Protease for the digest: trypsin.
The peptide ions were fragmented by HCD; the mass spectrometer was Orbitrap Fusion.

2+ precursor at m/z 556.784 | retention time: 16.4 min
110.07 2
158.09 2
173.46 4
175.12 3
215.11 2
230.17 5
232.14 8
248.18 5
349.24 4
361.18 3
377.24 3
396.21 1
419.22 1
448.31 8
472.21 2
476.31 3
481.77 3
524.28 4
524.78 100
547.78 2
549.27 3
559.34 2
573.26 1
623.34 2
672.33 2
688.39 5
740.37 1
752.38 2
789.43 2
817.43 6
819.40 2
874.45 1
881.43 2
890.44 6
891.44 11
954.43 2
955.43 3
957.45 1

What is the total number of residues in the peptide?
Residues: 7.

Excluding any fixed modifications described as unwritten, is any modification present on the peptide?
The answer is yes: a TMT 6/10/11-plex tag on the N-terminus and oxidation on M3.

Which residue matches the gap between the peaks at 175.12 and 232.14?
It works out to 57.02, which fits glycine (G) (residue mass 57.02).

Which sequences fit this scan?
1) [TMT6plex]-FVM[Oxidation]EEGR	99%

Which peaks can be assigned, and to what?
y1-NH3+	158.09
y1+	175.12
y2-NH3+	215.11
whole tag	230.17
y2+	232.14
a1+	349.24
y3+	361.18
b1+	377.24
a2+	448.31
y4-H2O+	472.21
b2+	476.31
prec-CH4SO++	524.78
prec-H2O++	547.78
b3-CH4SO+	559.34
y5-CH4SO+	573.26
b3+	623.34
y6-CH4SO+	672.33
b4-CH4SO+	688.39
b4+	752.38
b5-CH4SO+	817.43
b6-CH4SO+	874.45
b5+	881.43

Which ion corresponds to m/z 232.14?
m/z 232.14 = y2+; the last 2 residues (GR), charge 1+.

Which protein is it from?
Fructose-1,6-bisphosphatase 1 (FBP1, P09467), residues 17 to 23.

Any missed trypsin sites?
No missed sites.

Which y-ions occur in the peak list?
y1, y2 and y3.